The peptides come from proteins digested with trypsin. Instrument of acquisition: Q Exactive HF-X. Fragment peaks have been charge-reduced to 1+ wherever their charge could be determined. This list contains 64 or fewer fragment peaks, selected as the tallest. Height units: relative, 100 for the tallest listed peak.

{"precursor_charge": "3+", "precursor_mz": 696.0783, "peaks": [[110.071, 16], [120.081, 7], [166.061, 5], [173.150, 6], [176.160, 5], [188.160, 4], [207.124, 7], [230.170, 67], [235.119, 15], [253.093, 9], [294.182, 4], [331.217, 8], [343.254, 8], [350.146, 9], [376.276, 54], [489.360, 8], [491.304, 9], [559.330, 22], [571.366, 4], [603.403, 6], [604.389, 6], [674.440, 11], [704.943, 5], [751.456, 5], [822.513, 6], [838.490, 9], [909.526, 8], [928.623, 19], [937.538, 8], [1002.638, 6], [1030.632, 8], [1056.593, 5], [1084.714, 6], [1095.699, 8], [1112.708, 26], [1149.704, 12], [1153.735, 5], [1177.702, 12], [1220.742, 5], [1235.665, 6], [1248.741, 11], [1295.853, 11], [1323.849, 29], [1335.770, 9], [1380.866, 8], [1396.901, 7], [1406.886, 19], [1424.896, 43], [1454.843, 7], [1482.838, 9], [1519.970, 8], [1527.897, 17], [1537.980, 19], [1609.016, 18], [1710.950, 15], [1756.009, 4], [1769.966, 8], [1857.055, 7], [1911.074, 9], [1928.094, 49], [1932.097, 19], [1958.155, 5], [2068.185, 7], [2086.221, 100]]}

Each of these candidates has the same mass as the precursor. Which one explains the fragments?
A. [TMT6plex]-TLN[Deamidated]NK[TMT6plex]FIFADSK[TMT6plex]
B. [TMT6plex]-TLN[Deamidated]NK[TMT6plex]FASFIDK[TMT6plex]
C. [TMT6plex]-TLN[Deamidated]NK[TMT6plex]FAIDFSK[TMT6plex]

Answer: B, [TMT6plex]-TLN[Deamidated]NK[TMT6plex]FASFIDK[TMT6plex]. Per candidate, the matched b and y ions number 10 for A, 17 for B and 12 for C.

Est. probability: 0.98
Peaks accounted for: precursor (2086.221), tag ion (230.170), y1 (376.276), b3 (559.330), y9 (1527.897), b11 (1710.950), a6 (1149.704), b6 (1177.702), b7 (1248.741), y2 (491.304), y5 (838.490), b8 (1335.770), b9 (1482.838), b5 (1030.632), b1 (331.217), y6 (909.526), immonium F (120.081), a9 (1454.843), a5 (1002.638), y3 (604.389), y7 (1056.593), y4 (751.456), a7 (1220.742), y3-NH3²⁺ (294.182), y11 (1756.009)